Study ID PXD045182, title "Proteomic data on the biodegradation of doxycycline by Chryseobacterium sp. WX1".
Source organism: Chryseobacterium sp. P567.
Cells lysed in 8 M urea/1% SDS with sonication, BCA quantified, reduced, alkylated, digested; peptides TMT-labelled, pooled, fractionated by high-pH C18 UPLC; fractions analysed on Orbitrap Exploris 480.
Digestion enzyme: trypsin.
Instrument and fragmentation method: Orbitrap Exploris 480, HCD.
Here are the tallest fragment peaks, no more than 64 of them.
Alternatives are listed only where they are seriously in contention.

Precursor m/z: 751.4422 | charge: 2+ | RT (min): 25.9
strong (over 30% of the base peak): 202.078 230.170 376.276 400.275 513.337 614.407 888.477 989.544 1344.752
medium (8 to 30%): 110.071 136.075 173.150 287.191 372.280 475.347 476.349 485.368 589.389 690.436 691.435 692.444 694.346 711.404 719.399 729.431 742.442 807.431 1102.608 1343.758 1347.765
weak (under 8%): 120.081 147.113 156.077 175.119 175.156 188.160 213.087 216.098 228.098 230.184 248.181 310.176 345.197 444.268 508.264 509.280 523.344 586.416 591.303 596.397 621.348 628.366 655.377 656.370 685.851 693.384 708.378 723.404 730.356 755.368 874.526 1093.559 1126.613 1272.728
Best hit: [+229.1629]-GLITPYDHK[+229.1629]
Confidence: 99%
Calculated mass: 1500.8706 Da
Bonds covered: 6 of 8
Measured neutral mass: 1500.870 Da
Specificity: one end was not made by the enzyme
Order not shown by the fragments: I3-T4, P5-Y6
Fragment annotation:
376.276,y(1)
513.337,y(2)
628.366,y(3)
888.477,y(5)
1102.608,y(7)
287.191,b(1)
400.275,b(2)
614.407,b(4)
874.526,b(6)
989.544,b(7)
1126.613,b(8)
596.397,b(4)-H2O
372.280,a(2)
485.368,a(3)
586.416,a(4)
742.442,precursor-H2O^2+
110.071,imm(H)
136.075,imm(Y)
230.170,tag ion